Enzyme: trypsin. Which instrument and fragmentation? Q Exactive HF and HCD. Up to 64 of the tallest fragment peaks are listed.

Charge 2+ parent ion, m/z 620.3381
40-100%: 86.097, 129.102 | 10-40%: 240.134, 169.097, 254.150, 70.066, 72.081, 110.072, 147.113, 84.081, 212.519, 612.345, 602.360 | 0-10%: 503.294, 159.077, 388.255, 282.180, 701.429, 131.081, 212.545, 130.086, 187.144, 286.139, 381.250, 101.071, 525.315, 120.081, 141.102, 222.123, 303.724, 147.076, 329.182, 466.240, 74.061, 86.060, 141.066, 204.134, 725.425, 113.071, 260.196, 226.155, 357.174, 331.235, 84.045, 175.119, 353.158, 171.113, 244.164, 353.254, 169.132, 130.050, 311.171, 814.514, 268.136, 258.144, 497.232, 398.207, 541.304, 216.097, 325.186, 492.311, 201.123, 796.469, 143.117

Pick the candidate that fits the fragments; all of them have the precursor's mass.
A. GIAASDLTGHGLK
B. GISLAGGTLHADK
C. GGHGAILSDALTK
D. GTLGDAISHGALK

Select D (GTLGDAISHGALK). Series b and y, matched ions: 5 for A, 3 for B, 1 for C and 11 for D.

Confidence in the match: near certain, 99%
Assigned peaks: imm(L/I) (86.097), y1-H2O (129.102), b3-H2O (254.150), imm(H) (110.072), y1 (147.113), imm(K-NH3) (84.081), y6 (612.345), b2 (159.077), y4 (388.255), a2 (131.081), y1-NH3 (130.086), LGD internal (286.139), y5 (525.315), b4 (329.182), imm(T) (74.061), b2-H2O (141.066), y7 (725.425), y2 (260.196), y3 (331.235), SHGA internal (353.158), LG internal (171.113), a3 (244.164), b4-H2O (311.171), b6-H2O (497.232), y11 2+ (541.304), IS internal (201.123), y8 (796.469), LG-CO internal (143.117)